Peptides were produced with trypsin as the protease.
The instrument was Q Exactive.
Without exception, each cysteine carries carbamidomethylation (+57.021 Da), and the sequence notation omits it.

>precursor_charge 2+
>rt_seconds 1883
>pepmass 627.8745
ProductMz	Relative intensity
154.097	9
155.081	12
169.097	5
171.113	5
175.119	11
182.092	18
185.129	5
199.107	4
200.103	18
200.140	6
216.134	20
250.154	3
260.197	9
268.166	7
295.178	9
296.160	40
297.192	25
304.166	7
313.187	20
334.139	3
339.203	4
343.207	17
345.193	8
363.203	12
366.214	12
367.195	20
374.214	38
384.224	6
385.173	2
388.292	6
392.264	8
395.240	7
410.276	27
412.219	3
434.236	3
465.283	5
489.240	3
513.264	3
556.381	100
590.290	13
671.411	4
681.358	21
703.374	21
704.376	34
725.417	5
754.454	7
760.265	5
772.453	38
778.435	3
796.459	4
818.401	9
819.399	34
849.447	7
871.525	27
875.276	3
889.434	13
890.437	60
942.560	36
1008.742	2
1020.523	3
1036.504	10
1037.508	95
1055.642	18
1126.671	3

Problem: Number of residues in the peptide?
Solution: 12 residues.

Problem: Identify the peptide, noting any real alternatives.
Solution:
  QALAVTDPAKLK: 0.99

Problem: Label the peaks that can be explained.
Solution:
169.097 int PA
171.113 int AV
182.092 b2-H2O
185.129 int AL
200.103 b2
200.140 int AK
260.197 y2
295.178 b3-H2O
296.160 b3-NH3
297.192 int PAK
313.187 b3
366.214 b4-H2O
367.195 b4-NH3
384.224 b4
385.173 int TDPA
388.292 y3
410.276 int PAKL
412.219 int DPAK
465.283 b5-H2O
556.381 y5
671.411 y6
681.358 b7-H2O
772.453 y7
849.447 b9-H2O
871.525 y8
942.560 y9
1055.642 y10
Another precursor seems to contribute: SKFADLTDAAGR/2 at m/z 626.32, with y1 175.119, b2 216.134, b3 363.203, y4 374.214, y5 489.240, y6 590.290, y7 703.374, y8 818.401, y9 889.434, y10 1036.504